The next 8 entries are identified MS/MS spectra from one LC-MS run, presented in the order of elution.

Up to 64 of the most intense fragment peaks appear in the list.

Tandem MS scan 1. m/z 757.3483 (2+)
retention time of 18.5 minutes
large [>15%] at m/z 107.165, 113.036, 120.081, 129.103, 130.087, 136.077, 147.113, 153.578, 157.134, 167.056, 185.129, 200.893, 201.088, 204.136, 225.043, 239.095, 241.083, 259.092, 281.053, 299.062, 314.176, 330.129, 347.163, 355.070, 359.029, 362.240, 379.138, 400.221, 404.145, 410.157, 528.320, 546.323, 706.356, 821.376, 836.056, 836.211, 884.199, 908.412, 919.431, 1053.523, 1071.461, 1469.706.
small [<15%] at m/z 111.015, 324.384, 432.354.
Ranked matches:
1) LAEEYSDC[Carbamidomethyl]PSSKK: confident
Share of listed intensity explained: 39%
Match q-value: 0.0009
Protein match: peptidylprolyl isomerase (surA, Q1PW67)
Position in protein: 234-246
Order not fixed by the main ion series: L1-A2, P9-S10, S11-K12
Peak annotations:
m/z 147.11: y1
m/z 362.24: y3
m/z 546.32: y5
m/z 706.36: y6
m/z 821.38: y7
m/z 908.41: y8
m/z 1071.46: y9
m/z 185.13: b2
m/z 314.18: b3
m/z 129.10: y1-18
m/z 130.09: y1-17
m/z 528.32: y5-18
m/z 157.13: a2
m/z 330.13: internal AEE
m/z 400.22: internal PSSK
m/z 136.08: immonium Y

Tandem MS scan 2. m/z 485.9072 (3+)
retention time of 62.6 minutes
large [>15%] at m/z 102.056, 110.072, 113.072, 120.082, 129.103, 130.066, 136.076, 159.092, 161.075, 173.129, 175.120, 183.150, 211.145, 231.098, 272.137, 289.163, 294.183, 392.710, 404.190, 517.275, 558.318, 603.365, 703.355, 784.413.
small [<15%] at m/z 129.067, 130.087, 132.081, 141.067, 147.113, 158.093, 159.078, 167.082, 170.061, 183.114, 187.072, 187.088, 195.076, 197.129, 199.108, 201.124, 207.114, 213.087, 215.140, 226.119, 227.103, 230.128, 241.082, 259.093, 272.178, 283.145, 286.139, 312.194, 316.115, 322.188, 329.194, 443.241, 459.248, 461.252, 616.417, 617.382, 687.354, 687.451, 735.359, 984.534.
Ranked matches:
1) ANKFYEWIDNR: confident
Share of listed intensity explained: 37%
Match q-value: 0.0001
Order not fixed by the main ion series: A1-F4, Y5-E6
Peak annotations:
m/z 175.12: y1
m/z 289.16: y2
m/z 404.19: y3
m/z 517.28: y4
m/z 703.36: y5
m/z 461.25: b4
m/z 272.14: y2-17
m/z 443.24: b4-18
m/z 158.09: a2
m/z 102.06: immonium E
m/z 120.08: immonium F
m/z 136.08: immonium Y
m/z 159.09: immonium W
Looks chimeric with: EEPLTVPEVHFR, charge 3, m/z 484.92; its peaks: b2 259.09, y2 322.19, y3 459.25, y4 558.32, y6 784.41, y8 984.53

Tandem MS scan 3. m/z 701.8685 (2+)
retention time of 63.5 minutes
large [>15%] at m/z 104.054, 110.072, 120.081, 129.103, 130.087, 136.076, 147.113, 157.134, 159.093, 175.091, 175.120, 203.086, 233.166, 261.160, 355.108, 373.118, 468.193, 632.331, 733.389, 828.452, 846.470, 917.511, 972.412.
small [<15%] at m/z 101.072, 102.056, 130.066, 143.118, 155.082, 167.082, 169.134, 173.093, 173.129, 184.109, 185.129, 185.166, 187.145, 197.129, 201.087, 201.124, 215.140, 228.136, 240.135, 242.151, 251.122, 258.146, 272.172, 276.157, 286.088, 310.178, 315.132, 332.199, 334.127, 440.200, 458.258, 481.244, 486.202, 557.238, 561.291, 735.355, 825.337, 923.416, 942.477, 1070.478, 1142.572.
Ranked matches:
1) FIAENPVAGLDEK: confident
Share of listed intensity explained: 41%
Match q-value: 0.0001
Protein match: Elp3/MiaA/NifB-like radical SAM core domain-containing protein (kustc0634, Q1PVW6)
Position in protein: 384-396
Order not fixed by the main ion series: F1-I2, E4-N5, P6-V7, G9-D11
Peak annotations:
m/z 147.11: y1
m/z 276.16: y2
m/z 561.29: y5
m/z 632.33: y6
m/z 828.45: y8
m/z 1142.57: y11
m/z 261.16: b2
m/z 332.20: b3
m/z 129.10: y1-18
m/z 130.09: y1-17
m/z 258.15: y2-18
m/z 233.17: a2
m/z 228.14: internal VAG
m/z 242.15: internal AGL
m/z 315.13: internal AEN
m/z 102.06: immonium E
m/z 120.08: immonium F

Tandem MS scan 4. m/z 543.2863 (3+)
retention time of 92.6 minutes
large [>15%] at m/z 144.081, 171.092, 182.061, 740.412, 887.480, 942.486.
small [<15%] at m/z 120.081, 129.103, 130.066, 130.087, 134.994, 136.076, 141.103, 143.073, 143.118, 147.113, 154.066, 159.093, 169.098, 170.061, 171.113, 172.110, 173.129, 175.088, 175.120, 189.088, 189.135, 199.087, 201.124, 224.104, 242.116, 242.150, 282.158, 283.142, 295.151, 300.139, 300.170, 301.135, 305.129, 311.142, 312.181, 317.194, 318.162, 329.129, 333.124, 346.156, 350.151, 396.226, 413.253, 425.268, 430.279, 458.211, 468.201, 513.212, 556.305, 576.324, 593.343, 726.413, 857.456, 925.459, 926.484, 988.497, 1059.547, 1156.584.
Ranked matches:
1) VATSLPAMMGLMLHR: probable
Share of listed intensity explained: 9%
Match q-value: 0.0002
Protein match: Putative CheW like chemotaxis response regulatory protein (cheV, Q1PYY0)
Position in protein: 48-62
Order not fixed by the main ion series: V1-A2, T3-L5, G10-L11
Peak annotations:
m/z 175.12: y1
m/z 312.18: y2
m/z 425.27: y3
m/z 556.31: y4
m/z 726.41: y6
m/z 857.46: y7
m/z 988.50: y8
m/z 1059.55: y9
m/z 1156.58: y10
m/z 171.11: b2
m/z 295.15: y2-17
m/z 143.12: a2

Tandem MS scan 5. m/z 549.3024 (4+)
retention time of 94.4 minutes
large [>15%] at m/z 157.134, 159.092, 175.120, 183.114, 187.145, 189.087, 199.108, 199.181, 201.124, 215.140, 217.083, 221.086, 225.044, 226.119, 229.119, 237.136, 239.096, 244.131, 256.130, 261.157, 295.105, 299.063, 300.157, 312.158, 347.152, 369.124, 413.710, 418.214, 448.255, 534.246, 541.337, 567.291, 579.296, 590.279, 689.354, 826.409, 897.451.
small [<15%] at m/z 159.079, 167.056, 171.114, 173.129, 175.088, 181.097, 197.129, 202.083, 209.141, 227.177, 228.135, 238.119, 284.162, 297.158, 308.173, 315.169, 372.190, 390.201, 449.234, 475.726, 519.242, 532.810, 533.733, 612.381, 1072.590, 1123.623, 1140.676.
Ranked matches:
1) LDTLNSLKDALLAHVAEENK: probable
Share of listed intensity explained: 33%
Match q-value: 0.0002
Protein match: Hemerythrin-like domain-containing protein (KsCSTR_33310, Q1Q4G9)
Position in protein: 31-50
Order not fixed by the main ion series: L1-D2, T3-A10, N19-K20
Peak annotations:
m/z 261.16: y2
m/z 390.20: y3
m/z 519.24: y4
m/z 590.28: y5
m/z 689.35: y6
m/z 826.41: y7
m/z 413.71: y7(2+)
m/z 897.45: y8
m/z 1123.62: y10
m/z 229.12: b2
m/z 244.13: y2-17
m/z 372.19: y3-18
m/z 312.16: b3-18
m/z 201.12: a2
m/z 297.16: internal LNS-18
m/z 300.16: internal DAL
m/z 308.17: internal AHV
m/z 315.17: internal LNS

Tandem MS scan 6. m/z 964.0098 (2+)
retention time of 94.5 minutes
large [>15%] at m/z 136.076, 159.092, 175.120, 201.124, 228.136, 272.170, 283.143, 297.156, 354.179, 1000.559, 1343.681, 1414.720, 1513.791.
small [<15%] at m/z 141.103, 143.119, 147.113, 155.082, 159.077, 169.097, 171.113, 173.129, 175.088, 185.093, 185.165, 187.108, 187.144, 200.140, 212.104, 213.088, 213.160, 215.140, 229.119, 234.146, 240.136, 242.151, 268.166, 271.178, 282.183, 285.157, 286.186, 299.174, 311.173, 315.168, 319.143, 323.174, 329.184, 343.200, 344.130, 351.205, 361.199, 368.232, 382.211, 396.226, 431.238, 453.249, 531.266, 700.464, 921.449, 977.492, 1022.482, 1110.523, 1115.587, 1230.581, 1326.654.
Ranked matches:
1) GGISVVAPMDSINAAIAANR: probable
Share of listed intensity explained: 42%
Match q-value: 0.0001
Protein match: Methyl-accepting chemotaxis protein-like protein (mcp, Q1PXN8)
Position in protein: 211-230
Order not fixed by the main ion series: G1-I3, P8-M9, S11-I16, A17-N19
Peak annotations:
m/z 175.12: y1
m/z 431.24: y4
m/z 1000.56: y10
m/z 1115.59: y11
m/z 1343.68: y13
m/z 1414.72: y14
m/z 1513.79: y15
m/z 228.14: b3
m/z 315.17: b4
m/z 1326.65: y13-17
m/z 297.16: b4-18
m/z 396.23: b5-18
m/z 200.14: a3
m/z 268.17: internal VAP
m/z 299.17: internal INA
m/z 344.13: internal PMD

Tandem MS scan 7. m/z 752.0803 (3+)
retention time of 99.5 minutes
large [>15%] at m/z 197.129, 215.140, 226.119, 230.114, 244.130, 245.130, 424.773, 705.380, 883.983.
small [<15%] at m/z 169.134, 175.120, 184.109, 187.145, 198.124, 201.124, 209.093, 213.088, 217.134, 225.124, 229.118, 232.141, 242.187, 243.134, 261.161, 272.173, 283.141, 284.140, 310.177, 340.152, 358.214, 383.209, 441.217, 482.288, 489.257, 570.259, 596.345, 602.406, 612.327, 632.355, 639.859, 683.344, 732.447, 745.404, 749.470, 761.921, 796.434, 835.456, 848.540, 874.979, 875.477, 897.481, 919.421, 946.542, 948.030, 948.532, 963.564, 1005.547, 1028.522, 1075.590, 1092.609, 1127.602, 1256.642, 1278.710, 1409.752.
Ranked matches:
1) LKTIDGKEIEVMTLLEMYK: probable
Share of listed intensity explained: 8%
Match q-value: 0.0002
Protein match: Nitrite oxidoreductase subunit A (narG, Q1PZD8)
Position in protein: 468-486
Order not fixed by the main ion series: L1-K2, T3-I9, Y18-K19
Peak annotations:
m/z 310.18: y2
m/z 441.22: y3
m/z 570.26: y4
m/z 683.34: y5
m/z 796.43: y6
m/z 897.48: y7
m/z 1028.52: y8
m/z 1127.60: y9
m/z 1256.64: y10
m/z 242.19: b2

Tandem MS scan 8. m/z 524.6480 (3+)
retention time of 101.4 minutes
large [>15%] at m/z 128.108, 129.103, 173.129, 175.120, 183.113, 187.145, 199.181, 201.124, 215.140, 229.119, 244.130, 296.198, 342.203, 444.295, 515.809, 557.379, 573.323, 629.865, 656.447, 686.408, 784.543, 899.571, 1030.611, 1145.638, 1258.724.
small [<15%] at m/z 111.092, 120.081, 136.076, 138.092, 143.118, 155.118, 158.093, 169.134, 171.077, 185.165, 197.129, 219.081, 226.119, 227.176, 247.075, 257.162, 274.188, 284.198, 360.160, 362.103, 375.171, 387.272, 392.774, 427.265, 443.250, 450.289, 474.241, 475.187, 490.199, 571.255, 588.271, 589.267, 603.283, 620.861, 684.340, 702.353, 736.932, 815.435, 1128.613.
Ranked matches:
1) VTILDMDKVLGLVR: confident
Share of listed intensity explained: 84%
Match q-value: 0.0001
Order not fixed by the main ion series: none
Peak annotations:
m/z 175.12: y1
m/z 274.19: y2
m/z 387.27: y3
m/z 444.30: y4
m/z 557.38: y5
m/z 656.45: y6
m/z 784.54: y7
m/z 392.77: y7(2+)
m/z 899.57: y8
m/z 450.29: y8(2+)
m/z 1030.61: y9
m/z 515.81: y9(2+)
m/z 1145.64: y10
m/z 573.32: y10(2+)
m/z 1258.72: y11
m/z 629.87: y11(2+)
m/z 686.41: y12(2+)
m/z 736.93: y13(2+)
m/z 201.12: b2
m/z 158.09: y1-17
m/z 257.16: y2-17
m/z 427.27: y4-17
m/z 620.86: y11-18(2+)
m/z 183.11: b2-18
m/z 296.20: b3-18
m/z 173.13: a2
m/z 187.15: internal TI-28
m/z 197.13: internal TI-18
m/z 199.18: internal IL-28
m/z 215.14: internal TI
m/z 219.08: internal DM-28
m/z 227.18: internal IL
m/z 229.12: internal LD
m/z 244.13: internal DK
m/z 247.08: internal DM
m/z 284.20: internal LGL
m/z 342.20: internal ILD
m/z 360.16: internal LDM
m/z 362.10: internal DMD
m/z 375.17: internal MDK
m/z 443.25: internal TILD
m/z 474.24: internal MDKV
m/z 475.19: internal LDMD
m/z 490.20: internal DMDK

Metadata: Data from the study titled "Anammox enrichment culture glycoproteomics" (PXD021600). Species in the dataset: Candidatus Kuenenia stuttgartensis and Candidatus Brocadia sapporoensis. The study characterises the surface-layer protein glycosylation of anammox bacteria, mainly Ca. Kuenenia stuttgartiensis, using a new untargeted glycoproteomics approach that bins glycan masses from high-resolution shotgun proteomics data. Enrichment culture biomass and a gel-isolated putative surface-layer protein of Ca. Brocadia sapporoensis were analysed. The sample: material: enrichment culture biomass. Digestion was done with trypsin. Which instrument and fragmentation? Q Exactive and HCD.